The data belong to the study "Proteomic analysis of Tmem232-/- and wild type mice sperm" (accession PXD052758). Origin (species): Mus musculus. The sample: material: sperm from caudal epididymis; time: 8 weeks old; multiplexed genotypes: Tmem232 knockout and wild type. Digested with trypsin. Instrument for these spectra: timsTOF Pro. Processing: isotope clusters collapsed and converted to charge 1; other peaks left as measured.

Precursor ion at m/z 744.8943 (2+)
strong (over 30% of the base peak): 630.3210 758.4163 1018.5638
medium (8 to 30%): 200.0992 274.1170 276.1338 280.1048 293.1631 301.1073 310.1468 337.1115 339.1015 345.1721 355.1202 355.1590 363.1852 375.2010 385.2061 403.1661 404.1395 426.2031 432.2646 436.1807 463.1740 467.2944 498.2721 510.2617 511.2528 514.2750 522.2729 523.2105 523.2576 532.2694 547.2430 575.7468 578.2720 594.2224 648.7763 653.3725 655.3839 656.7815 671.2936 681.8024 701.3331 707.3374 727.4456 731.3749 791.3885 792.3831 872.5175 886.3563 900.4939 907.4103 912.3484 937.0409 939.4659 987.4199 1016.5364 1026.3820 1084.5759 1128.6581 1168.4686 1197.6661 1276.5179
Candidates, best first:
1) AQGDVFIKPQLWS	very strong, 99%
Modifications: none; Formula: C70H105N17O19; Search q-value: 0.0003; From protein: C-reactive protein (Crp, P14847); Location: 213-225; Taxon: Mus musculus; Observed mass: 1487.774 Da
Annotated peaks:
200.0992,b2
274.1170,y2-H2O
355.1202,b4-NH3
467.2944,internal-IKPQ
630.3210,y5
731.3749,b7
758.4163,y6
1018.5638,y8
1084.5759,b10
1197.6661,b11